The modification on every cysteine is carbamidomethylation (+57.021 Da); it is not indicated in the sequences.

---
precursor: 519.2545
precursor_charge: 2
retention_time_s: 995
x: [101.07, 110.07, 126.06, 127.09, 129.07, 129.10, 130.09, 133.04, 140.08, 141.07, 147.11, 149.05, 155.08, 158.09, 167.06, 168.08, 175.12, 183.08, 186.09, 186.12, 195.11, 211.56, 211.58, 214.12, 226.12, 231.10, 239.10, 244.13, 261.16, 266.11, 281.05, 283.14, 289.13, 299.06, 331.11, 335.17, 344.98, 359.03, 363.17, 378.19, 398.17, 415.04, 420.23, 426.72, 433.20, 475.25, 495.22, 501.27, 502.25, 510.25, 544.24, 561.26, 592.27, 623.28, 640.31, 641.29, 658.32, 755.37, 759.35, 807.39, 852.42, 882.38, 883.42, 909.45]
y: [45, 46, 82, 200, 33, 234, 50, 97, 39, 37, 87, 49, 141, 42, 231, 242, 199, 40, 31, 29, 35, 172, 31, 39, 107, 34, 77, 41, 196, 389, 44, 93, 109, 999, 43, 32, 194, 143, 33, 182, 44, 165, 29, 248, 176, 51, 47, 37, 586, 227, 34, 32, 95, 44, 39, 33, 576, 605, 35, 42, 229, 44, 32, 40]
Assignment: QGPPPQGDNK (firm, 99%)
Mods: none | Formula: C43H68N14O16 | Precursor error: +0.6 ppm | Matched intensity: 55% | Cleavages seen: 8 of 9 | Source protein: Basic salivary proline-rich protein 2 (PRB2, P02812) | Species: Homo sapiens | Precursor neutral mass: 1036.494 Da
Assignments: {"a1": 101.07, "int GP-CO": 127.09, "y1-H2O": 129.10, "y1-NH3": 130.09, "y1": 147.11, "int GP": 155.08, "a2": 158.09, "b2-H2O": 168.08, "b2": 186.09, "int PP": 195.11, "int PQ": 226.12, "y2-NH3": 244.13, "y2": 261.16, "b3-NH3": 266.11, "b3": 283.14, "b4-NH3": 363.17, "y7^2": 378.19, "int PQGD": 398.17, "int PPPQ": 420.23, "y8^2": 426.72, "y4": 433.20, "int PPQGD": 495.22, "precursor-H2O^2": 510.25, "y5-NH3": 544.24, "y5": 561.26, "int PPPQGD": 592.27, "y6-H2O": 640.31, "y6-NH3": 641.29, "y6": 658.32, "y7": 755.37, "b8-H2O": 759.35, "y8": 852.42, "y9": 909.45}

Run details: The sample comes from Homo sapiens. Method used for fragmentation: HCD.